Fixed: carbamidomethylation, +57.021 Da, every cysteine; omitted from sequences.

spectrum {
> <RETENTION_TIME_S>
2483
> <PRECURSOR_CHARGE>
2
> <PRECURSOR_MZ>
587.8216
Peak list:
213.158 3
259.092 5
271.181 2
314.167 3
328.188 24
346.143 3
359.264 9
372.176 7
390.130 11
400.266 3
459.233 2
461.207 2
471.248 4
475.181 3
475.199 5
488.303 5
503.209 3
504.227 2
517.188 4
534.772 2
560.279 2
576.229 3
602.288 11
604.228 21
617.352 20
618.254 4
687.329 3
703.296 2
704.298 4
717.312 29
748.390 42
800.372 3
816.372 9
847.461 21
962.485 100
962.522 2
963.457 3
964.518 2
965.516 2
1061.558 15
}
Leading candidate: LVDVMEELVK (99%)
Modifications: none; Elemental formula: C52H91N11O17S; Theoretical neutral mass: 1173.6315 Da; Precursor error: -2.4 ppm; Intensity explained: 70%; Backbone bonds with an ion: 7 of 9; Measured neutral mass: 1173.629 Da; Residues the ladder does not order: L8-K10
Ions assigned: b2 213.158; internal EE 259.092; b3 328.188; internal DVM 346.143; y3 359.264; internal EEL 372.176; internal MEE 390.130; internal DVME 475.181; y4 488.303; y5 617.352; b6 687.329; y6 748.390; b7 816.372; y7 847.461; y8 962.485; y9 1061.558

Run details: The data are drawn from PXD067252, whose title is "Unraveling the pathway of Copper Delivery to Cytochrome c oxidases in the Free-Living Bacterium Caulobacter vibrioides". The sample was taken from Caulobacter vibrioides NA1000. Experimental condition: strain: NA1000; material: whole cells. Cleavage enzyme: trypsin. Source instrument: timsTOF Pro.